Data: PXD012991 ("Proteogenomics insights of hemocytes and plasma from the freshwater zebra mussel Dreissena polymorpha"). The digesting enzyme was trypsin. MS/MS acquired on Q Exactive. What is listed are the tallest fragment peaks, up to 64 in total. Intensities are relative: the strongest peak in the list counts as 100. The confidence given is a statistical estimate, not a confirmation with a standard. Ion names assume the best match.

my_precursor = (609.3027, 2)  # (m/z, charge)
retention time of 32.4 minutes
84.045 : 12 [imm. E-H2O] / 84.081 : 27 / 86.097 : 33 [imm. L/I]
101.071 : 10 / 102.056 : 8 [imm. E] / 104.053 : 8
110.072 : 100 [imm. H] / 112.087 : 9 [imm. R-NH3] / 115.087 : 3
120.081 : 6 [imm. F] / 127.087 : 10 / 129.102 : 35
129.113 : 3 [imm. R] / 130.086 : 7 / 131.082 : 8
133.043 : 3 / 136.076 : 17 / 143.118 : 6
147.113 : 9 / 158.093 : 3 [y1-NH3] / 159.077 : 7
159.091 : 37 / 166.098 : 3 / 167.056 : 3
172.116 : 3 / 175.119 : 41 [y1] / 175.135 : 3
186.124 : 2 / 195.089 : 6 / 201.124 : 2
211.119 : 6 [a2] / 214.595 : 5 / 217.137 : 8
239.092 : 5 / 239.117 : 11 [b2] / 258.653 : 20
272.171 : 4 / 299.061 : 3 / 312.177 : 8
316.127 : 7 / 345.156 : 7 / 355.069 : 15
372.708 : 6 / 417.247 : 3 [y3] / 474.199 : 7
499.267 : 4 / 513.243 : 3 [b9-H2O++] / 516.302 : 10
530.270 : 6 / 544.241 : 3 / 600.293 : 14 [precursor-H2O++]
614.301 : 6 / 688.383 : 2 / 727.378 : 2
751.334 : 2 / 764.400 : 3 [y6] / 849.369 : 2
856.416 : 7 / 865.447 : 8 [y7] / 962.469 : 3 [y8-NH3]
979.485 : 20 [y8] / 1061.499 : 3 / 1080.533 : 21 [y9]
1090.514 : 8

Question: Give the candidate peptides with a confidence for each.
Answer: HTNTAFELER, probability 85% / SAWEIDQGRR, probability 5%
The fragments do not clearly separate these candidates.

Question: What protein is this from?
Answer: G-protein coupled receptors family 1 profile domain-containing protein (DPMN_120229, A0A9D4JRW5), residues 307 to 316.

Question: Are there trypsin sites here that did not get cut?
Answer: No missed sites.

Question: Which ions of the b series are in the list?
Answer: b2.

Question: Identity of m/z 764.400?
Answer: The peak at m/z 764.400 belongs to y6, i.e. the last 6 residues (AFELER), charge 1+.